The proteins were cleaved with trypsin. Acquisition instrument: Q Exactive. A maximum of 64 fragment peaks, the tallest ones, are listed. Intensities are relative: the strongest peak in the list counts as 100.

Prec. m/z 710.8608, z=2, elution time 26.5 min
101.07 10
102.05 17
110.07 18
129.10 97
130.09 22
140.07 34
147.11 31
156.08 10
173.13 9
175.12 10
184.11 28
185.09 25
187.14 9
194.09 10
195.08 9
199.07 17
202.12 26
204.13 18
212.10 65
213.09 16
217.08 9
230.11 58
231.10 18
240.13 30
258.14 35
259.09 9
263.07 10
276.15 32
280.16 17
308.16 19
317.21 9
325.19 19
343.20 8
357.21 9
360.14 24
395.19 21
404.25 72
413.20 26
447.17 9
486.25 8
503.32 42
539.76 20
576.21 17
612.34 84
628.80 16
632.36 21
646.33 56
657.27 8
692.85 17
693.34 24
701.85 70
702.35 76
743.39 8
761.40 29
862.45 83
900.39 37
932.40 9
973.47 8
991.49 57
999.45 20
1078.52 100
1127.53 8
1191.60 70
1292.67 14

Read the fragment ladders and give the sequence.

For precursor m/z 710.8608 and charge 2+: neutral mass 1419.707 Da.

Stepping through the y ions from the C-terminus, beginning from water plus a proton (19.018):
y1 147.11: +128.09 = K
y2 276.15: +129.04 = E
y3 404.25: +128.10 = K
y4 503.32: +99.07 = V
y5 632.36: +129.04 = E
y6 761.40: +129.04 = E
y7 862.45: +101.05 = T
y8 991.49: +129.04 = E
y9 1078.52: +87.03 = S
y10 1191.60: +113.08 = L/I
MH+ exceeds the last y ion by 229.11, corresponding to a mass that would fit Q + T

Stepping through the b ions from the N-terminus, beginning from a proton (1.007):
b2 230.11: +229.10 = a mass that would fit Q + T
b3 343.20: +113.09 = L/I

So far the sequence reads [gap 229.10]LSETEEVKEK, with masses in place of the unread parts. Leu and Ile weigh the same, so both are written L.

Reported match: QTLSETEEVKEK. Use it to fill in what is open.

QT weighs 229.106, for the gap of 229.10.
Whole peptide: calculated 1419.709 Da, measured 1419.707.

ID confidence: confident, 99%
Assigned peaks: y1 (147.11) | y2 (276.15) | y3 (404.25) | y4 (503.32) | y5 (632.36) | y6 (761.40) | y7 (862.45) | y8 (991.49) | y9 (1078.52) | y9++ (539.76) | y10 (1191.60) | y11 (1292.67) | b2 (230.11) | b3 (343.20) | y1-H2O (129.10) | y1-NH3 (130.09) | y2-H2O (258.14) | y6-H2O (743.39) | y8-H2O (973.47) | b2-H2O (212.10) | b2-NH3 (213.09) | b3-H2O (325.19) | b4-NH3 (413.20) | b8-H2O (900.39) | b9-H2O (999.45) | b11-H2O++ (628.80) | a1 (101.07) | a2 (202.12) | precursor-H2O++ (701.85) | precursor-NH3++ (702.35) | internal SE-H2O (199.07) | internal SE (217.08) | internal ET (231.10) | internal EE (259.09) | internal EVK (357.21) | internal ETE (360.14) | internal SETE (447.17) | internal EEVK (486.25) | imm. E (102.05)